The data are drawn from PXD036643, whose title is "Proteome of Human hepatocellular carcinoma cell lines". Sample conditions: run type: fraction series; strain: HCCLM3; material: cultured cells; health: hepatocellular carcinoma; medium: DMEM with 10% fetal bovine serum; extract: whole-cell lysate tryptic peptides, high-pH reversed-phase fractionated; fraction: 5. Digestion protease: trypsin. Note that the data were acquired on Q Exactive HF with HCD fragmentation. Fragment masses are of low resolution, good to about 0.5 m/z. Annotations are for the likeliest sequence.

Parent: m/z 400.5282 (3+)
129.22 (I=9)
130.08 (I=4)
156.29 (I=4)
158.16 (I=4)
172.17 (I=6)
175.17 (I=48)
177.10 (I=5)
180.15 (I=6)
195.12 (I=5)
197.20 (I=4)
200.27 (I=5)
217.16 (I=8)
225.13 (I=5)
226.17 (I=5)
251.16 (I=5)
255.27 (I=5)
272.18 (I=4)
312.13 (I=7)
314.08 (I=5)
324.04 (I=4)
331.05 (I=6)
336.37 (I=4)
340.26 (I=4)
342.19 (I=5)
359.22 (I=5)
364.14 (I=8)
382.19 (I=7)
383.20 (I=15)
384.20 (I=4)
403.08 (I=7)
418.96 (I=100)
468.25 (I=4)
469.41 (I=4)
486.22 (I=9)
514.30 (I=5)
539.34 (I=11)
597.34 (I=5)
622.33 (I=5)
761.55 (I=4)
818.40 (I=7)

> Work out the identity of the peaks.
y1 175.17; a2 217.16; y2 312.13; b3-H2O 364.14; y4-H2O 468.25; y4 486.22; y7 818.40

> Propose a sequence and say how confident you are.
MIHGFQSSHR, 99%

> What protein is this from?
TIP41-like protein (TIPRL, O75663), residues 2 to 11.

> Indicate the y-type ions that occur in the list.
y1, y2, y4 and y7.

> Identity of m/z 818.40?
m/z: 818.40 | Ion: y7 | Description: the last 7 residues (GFQSSHR), charge 1+